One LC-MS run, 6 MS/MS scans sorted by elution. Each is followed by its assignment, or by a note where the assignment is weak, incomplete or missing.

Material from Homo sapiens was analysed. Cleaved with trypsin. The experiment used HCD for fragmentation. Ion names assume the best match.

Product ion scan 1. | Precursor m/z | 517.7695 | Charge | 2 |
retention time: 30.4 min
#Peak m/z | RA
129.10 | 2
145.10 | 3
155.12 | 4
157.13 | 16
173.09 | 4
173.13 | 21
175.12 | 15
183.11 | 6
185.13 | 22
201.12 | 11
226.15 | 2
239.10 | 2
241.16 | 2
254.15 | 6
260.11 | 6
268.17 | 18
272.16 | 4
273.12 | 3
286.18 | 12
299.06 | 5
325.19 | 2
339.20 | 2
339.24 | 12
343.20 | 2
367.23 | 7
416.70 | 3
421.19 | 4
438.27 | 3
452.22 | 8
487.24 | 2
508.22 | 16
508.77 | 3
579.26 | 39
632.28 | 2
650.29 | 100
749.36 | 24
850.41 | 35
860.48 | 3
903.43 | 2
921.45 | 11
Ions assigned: 175.12 is y1 +R; 421.19 is y3 +MD; 508.22 is y4 +S; 579.26 is y5 +A; 650.29 is y6 +A; 749.36 is y7 +V; 850.41 is y8 +T; 921.45 is y9 +A; 185.13 is b2 +LA; 286.18 is b3 +T; 273.12 is y2-NH3; 632.28 is y6-H2O; 416.70 is y8-H2O++; 903.43 is y9-H2O; 452.22 is y9-H2O++; 268.17 is b3-H2O; 367.23 is b4-H2O; 438.27 is b5-H2O; 157.13 is a2; 508.77 is precursor-H2O++; 145.10 is internal AT-CO; 173.09 is internal AT; 173.13 is internal TV-CO; 183.11 is internal TV-H2O; 201.12 is internal TV; 254.15 is internal ATV-H2O; 272.16 is internal ATV; 343.20 is internal ATVA
Peptide: LATVAASMDR (confidence 0.99)
Explained intensity: 90% | Precursor neutral mass: 1033.524 Da | Residues the ladder does not order: M8-D9

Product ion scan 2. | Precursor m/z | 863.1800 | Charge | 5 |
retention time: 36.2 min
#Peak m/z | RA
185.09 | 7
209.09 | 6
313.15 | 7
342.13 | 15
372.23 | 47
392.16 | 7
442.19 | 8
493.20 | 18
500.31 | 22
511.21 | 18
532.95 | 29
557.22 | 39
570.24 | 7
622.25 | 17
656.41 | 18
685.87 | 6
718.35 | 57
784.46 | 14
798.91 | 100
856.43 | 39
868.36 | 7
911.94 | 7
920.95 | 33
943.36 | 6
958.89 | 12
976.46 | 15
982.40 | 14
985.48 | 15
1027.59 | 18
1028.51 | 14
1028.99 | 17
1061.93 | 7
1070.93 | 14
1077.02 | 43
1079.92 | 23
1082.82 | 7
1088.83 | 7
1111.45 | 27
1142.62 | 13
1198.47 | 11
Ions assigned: 372.23 is y3 +PQK; 500.31 is y4 +K; 656.41 is y6 +GV; 784.46 is y7 +Q; 1027.59 is y10 +GSV; 1142.62 is y11 +D; 685.87 is y13++ +DL; 798.91 is y15++ +PE; 532.95 is y15+++; 856.43 is y16++ +D; 920.95 is y17++ +E; 1077.02 is y20++ +PSQ; 718.35 is y20+++; 1079.92 is b20++; 911.94 is y17-H2O++; 976.46 is y18-NH3++; 209.09 is b2-H2O; 511.21 is b6-H2O; 943.36 is b10-H2O; 1070.93 is b20-H2O++; 185.09 is internal SP; 313.15 is internal PSQ; 342.13 is internal EDP; 442.19 is internal EPSQ; 557.22 is internal PSQED; 570.24 is internal PEDLD
Peptide: EPGSGTESDTSPDFHNQENEPSQEDPEDLDGSVQGVKPQK as its M+1 isotope (confidence 0.75); alternatively EPGSGTESDTSPDFHN[Deamidated]QENEPSQEDPEDLDGSVQGVKPQK (confidence 0.05)
The 1 Da shift has two readings: isotope or deamidation.
Precursor neutral mass: 4310.864 Da (M+1 peak)

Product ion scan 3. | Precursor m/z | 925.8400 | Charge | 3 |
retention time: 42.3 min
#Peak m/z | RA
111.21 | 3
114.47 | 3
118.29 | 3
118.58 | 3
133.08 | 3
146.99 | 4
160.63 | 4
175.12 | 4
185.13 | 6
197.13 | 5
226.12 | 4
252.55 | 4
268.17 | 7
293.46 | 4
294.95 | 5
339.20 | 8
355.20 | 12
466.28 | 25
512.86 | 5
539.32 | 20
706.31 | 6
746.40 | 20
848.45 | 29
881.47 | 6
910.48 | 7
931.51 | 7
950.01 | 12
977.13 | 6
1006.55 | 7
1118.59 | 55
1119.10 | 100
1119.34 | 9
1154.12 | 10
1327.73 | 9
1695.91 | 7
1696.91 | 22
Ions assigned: 175.12 is y1 +R; 466.28 is y4 +PPP; 931.51 is y8; 848.45 is y17++; 1118.59 is y23++; 185.13 is b2 +LA; 539.32 is b6; 226.12 is internal APG; 268.17 is internal PVA; 339.20 is internal PGAL; 355.20 is internal ASPV; 1119.10 is y23++ 13C
Peptide: LASPVAPGALTTPGGSAPAQVVHTQPPPR as its M+1 isotope (confidence 0.90)
Explained intensity: 62% | Precursor neutral mass: 2774.498 Da (M+1 peak) | Residues the ladder does not order: L1-A2, S3-A6, P7-T12, P13-V21, V22-Q25

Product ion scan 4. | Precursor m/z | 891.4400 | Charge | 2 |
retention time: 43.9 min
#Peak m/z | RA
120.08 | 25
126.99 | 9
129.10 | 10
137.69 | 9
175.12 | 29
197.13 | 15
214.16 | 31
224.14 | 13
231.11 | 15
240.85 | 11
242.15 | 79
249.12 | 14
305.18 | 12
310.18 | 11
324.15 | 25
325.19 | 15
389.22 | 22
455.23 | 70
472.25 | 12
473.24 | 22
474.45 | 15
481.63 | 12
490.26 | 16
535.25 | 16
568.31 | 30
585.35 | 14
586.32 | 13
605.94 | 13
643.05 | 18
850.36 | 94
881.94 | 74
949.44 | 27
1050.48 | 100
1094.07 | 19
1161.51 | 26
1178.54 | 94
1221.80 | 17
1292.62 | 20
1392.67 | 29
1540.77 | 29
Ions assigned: 175.12 is y1 +R; 535.25 is y5; 850.36 is y8 +NSN; 949.44 is y9 +V; 1050.48 is y10 +T; 1178.54 is y11 +Q; 1392.67 is y13 +TL; 242.15 is b2 +QL; 389.22 is b3 +F; 490.26 is b4 +T; 1161.51 is y11-NH3; 224.14 is b2-H2O; 472.25 is b4-H2O; 473.24 is b4-NH3; 586.32 is b5-NH3; 214.16 is a2; 881.94 is precursor-H2O++; 231.11 is internal FT-H2O; 249.12 is internal FT; 120.08 is immonium F
Peptide: QLFTLQTVNSNGTSDR as its M+1 isotope (confidence 0.90)
Explained intensity: 67% | Precursor neutral mass: 1780.865 Da (M+1 peak) | Residues the ladder does not order: Q1-L2, N9-N11, G12-D15

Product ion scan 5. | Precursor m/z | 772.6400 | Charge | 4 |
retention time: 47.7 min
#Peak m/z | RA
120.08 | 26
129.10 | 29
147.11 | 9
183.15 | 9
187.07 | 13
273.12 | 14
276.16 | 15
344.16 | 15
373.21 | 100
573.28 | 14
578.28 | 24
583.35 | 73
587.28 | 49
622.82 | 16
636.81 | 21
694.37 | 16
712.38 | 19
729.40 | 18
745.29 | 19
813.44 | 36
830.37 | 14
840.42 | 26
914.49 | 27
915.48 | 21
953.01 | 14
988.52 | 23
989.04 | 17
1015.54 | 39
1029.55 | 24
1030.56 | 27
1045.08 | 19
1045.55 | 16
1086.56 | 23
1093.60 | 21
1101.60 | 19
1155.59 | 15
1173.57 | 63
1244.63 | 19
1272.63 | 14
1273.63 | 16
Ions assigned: 147.11 is y1 +K; 276.16 is y2 +E; 373.21 is y3 +P; 583.35 is y5 +PL; 712.38 is y6 +E; 813.44 is y7 +T; 914.49 is y8 +T; 1015.54 is y9 +T; 1086.56 is y10 +A; 1244.63 is y12 +AS; 622.82 is y12++; 840.42 is b10; 1173.57 is b13 +FGE; 587.28 is b13++; 1272.63 is b14 +V; 636.81 is b14++; 694.37 is y6-H2O; 1155.59 is y11-H2O; 578.28 is b13-H2O++; 129.10 is a2; 187.07 is internal GE; 273.12 is internal NSA; 344.16 is internal NSAA; 120.08 is immonium F; 1273.63 is b14 13C
Peptide: VGGTKPAGGDFGEVLNSAANASATTTEPLPEK as its M+1 isotope (confidence 0.85)
Explained intensity: 72% | Precursor neutral mass: 3086.531 Da (M+1 peak) | Residues the ladder does not order: V1-D10, F11-E13, L15-N20, A21-S22, P28-L29

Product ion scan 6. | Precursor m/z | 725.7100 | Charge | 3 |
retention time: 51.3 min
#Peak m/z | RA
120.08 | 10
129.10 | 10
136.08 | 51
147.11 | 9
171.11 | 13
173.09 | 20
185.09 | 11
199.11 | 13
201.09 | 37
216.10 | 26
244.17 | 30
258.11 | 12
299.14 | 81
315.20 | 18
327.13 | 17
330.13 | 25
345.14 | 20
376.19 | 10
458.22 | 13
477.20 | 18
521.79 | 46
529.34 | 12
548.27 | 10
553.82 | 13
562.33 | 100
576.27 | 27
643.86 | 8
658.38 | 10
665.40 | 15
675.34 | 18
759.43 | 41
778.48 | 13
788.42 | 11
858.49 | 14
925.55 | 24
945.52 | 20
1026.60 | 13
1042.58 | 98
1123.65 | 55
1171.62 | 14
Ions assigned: 147.11 is y1 +K; 244.17 is y2 +P; 315.20 is y3 +A; 529.34 is y5 +TI; 658.38 is y6 +E; 759.43 is y7 +T; 858.49 is y8 +V; 945.52 is y9 +S; 1042.58 is y10 +P; 521.79 is y10++; 1171.62 is y11 +E; 201.09 is b2 +AE; 330.13 is b3 +E; 477.20 is b4 +F; 576.27 is b5 +V; 675.34 is b6 +V; 788.42 is b7 +L; 129.10 is y1-H2O; 173.09 is a2; 548.27 is a5; 185.09 is internal PS; 216.10 is internal SQ; 258.11 is internal QE; 345.14 is internal SQE; 376.19 is internal EFV; 458.22 is internal LSQE; 120.08 is immonium F
Peptide: AEEFVVLSQEPSVTETIAPK as its M+1 isotope (confidence 0.70); alternatively AEEFVVLSQ[Deamidated]EPSVTETIAPK (confidence 0.20)
The 1 Da shift has two readings: isotope or deamidation.
Precursor neutral mass: 2174.108 Da (M+1 peak)